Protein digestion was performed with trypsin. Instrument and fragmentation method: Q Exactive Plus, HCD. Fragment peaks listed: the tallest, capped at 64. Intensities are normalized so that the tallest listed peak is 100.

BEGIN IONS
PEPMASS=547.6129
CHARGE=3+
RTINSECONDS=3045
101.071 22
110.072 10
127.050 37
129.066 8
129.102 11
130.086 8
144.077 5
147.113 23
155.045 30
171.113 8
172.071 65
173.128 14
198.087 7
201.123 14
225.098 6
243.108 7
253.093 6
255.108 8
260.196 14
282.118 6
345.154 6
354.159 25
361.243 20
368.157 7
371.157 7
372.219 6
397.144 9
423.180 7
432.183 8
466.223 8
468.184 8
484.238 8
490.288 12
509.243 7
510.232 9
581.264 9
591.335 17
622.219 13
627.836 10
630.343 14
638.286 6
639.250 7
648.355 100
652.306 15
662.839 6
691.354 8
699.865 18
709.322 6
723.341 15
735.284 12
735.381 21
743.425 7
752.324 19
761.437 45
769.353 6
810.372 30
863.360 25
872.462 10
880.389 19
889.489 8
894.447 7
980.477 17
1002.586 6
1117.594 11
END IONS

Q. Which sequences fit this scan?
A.
1. GNAGSHDLQLGTETLK | 0.99

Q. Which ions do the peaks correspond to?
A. 147.113 -> y1 +K, 260.196 -> y2 +L, 361.243 -> y3 +T, 490.288 -> y4 +E, 591.335 -> y5 +T, 648.355 -> y6 +G, 761.437 -> y7 +L, 889.489 -> y8 +Q, 1002.586 -> y9 +L, 1117.594 -> y10 +D, 627.836 -> y11++ +H, 699.865 -> y13++ +GS, 735.381 -> y14++ +A, 172.071 -> b2 +GN, 243.108 -> b3 +A, 639.250 -> b7, 752.324 -> b8 +L, 880.389 -> b9 +Q, 129.102 -> y1-H2O, 130.086 -> y1-NH3, 630.343 -> y6-H2O, 743.425 -> y7-H2O, 372.219 -> y7-H2O++, 872.462 -> y8-NH3, 662.839 -> y12-NH3++, 691.354 -> y13-NH3++, 155.045 -> b2-NH3, 225.098 -> b3-H2O, 282.118 -> b4-H2O, 622.219 -> b7-NH3, 368.157 -> b8-NH3++, 863.360 -> b9-NH3, 432.183 -> b9-NH3++, 144.077 -> a2, 129.066 -> AG internal, 171.113 -> LG internal, 253.093 -> HD internal, 397.144 -> GSHD internal, 101.071 -> imm. Q, 110.072 -> imm. H

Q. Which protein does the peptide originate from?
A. Phosphoribulokinase/uridine kinase domain-containing protein (Mp_5g22480, A0AAF6BL48), residues 235 to 250.